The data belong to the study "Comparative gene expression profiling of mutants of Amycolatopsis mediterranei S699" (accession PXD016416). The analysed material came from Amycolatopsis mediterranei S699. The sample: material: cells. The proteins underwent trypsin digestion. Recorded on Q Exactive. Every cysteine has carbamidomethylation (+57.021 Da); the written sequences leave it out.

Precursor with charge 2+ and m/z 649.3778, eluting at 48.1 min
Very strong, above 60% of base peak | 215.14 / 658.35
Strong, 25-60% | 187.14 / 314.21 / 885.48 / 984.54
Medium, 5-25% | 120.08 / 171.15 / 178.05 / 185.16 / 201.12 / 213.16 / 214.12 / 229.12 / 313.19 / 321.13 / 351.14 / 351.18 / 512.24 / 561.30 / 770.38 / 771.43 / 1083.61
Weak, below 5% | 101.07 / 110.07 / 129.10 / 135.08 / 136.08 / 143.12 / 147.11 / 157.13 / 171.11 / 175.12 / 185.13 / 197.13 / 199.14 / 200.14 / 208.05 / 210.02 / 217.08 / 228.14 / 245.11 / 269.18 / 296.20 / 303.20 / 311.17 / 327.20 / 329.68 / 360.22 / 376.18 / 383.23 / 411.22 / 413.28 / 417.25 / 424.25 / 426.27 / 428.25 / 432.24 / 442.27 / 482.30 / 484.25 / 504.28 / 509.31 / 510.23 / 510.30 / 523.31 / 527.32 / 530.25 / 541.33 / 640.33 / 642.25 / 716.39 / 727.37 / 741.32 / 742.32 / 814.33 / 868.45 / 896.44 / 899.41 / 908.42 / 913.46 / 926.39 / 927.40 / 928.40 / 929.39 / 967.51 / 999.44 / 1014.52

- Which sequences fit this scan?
  #1 TLVVNLPGSGGGVK (near certain)

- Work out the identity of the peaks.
  147.11	y1 +K
303.20	y3 +GV
360.22	y4 +G
417.25	y5 +G
504.28	y6 +S
561.30	y7 +G
658.35	y8 +P
329.68	y8++
771.43	y9 +L
885.48	y10 +N
984.54	y11 +V
1083.61	y12 +V
215.14	b2 +TL
314.21	b3 +V
413.28	b4 +V
527.32	b5 +N
129.10	y1-H2O
640.33	y8-H2O
868.45	y10-NH3
967.51	y11-NH3
197.13	b2-H2O
296.20	b3-H2O
509.31	b5-H2O
187.14	a2
171.15	int(VV-CO)
185.16	int(LV-CO)
199.14	int(VV)
200.14	int(NL-CO)
213.16	int(LV)
214.12	int(VN)
228.14	int(NL)
313.19	int(VVN)
327.20	int(VNL)
424.25	int(VNLP)
426.27	int(LVVN)

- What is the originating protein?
  Molybdenum cofactor biosynthesis protein B (RAM_43735, A0A9R0UDL0), residues 122 to 135.

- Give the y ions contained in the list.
  y1, y3, y4, y5, y6, y7, y8, y9, y10, y11 and y12.

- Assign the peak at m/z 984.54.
  Identity of m/z 984.54: y11 - the last 11 residues (VNLPGSGGGVK), charge 1+.

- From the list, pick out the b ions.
  b2, b3, b4 and b5.